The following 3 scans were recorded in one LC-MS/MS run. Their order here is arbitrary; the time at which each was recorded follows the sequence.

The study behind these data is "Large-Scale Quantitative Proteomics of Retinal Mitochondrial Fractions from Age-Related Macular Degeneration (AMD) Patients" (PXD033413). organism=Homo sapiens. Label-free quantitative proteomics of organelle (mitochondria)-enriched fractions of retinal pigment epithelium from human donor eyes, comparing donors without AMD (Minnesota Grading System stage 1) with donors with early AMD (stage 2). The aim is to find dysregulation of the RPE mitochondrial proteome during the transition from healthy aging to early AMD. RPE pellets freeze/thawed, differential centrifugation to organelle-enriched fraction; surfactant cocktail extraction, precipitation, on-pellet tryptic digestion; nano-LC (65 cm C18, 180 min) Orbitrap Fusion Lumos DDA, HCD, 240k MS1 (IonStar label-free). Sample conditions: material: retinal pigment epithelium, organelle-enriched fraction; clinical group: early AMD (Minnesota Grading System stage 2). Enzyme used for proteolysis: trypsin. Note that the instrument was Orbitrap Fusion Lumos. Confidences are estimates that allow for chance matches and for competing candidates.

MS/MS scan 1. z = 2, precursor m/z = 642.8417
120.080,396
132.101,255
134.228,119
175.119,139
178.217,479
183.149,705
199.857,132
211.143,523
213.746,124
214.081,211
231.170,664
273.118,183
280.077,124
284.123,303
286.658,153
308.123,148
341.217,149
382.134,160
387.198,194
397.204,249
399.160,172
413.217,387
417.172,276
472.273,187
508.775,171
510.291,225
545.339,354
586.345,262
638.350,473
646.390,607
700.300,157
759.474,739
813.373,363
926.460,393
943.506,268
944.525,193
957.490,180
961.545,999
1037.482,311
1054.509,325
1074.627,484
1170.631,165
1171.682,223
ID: GSSGQPADLLQVL [0.99]
Annotated peaks:
* 132.10 = y1
* 214.08 = b3-H2O
* 231.17 = y2
* 273.12 = internal SGQ
* 284.12 = internal PAD
* 341.22 = y3-H2O
* 399.16 = b5-H2O
* 417.17 = b5
* 510.29 = internal PADLL
* 638.35 = internal PADLLQ
* 700.30 = b8
* 813.37 = b9
* 926.46 = b10
* 1037.48 = b11-NH3
* 1054.51 = b11
RT (min): 138.0

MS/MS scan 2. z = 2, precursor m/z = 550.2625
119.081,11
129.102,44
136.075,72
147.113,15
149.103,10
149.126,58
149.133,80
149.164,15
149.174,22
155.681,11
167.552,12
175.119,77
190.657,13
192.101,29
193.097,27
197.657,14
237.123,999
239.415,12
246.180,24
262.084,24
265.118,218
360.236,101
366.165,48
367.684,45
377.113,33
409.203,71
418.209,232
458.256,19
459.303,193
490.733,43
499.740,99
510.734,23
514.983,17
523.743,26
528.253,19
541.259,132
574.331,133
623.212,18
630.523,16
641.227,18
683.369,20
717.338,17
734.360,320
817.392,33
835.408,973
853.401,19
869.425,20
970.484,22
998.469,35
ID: TYTC[Carbamidomethyl]DVGKR [0.99]
Annotated peaks:
* 136.08 = imm Y
* 175.12 = y1
* 237.12 = a2
* 262.08 = internal TC[Carbamidomethyl]
* 265.12 = b2
* 360.24 = y3
* 366.17 = b3
* 367.68 = y6^2
* 377.11 = internal TC[Carbamidomethyl]D
* 409.20 = y7-H2O^2
* 418.21 = y7^2
* 459.30 = y4
* 490.73 = y8-H2O^2
* 499.74 = y8^2
* 541.26 = parent-H2O^2
* 574.33 = y5
* 623.21 = b5-H2O
* 641.23 = b5
* 717.34 = y6-NH3
* 734.36 = y6
* 817.39 = y7-H2O
* 835.41 = y7
* 998.47 = y8
RT (min): 22.1

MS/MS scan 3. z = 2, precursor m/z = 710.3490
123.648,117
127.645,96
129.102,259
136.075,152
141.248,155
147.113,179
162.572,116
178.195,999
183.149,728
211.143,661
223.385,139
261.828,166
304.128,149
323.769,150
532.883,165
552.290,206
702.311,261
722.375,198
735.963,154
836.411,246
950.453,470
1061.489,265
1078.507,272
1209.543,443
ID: PLMQNGGPETFTK [0.99]
Annotated peaks:
* 129.10 = y1-H2O
* 147.11 = y1
* 183.15 = a2
* 211.14 = b2
* 722.38 = y6
* 836.41 = y8
* 950.45 = y9
* 1061.49 = y10-NH3
* 1078.51 = y10
* 1209.54 = y11
RT (min): 49.3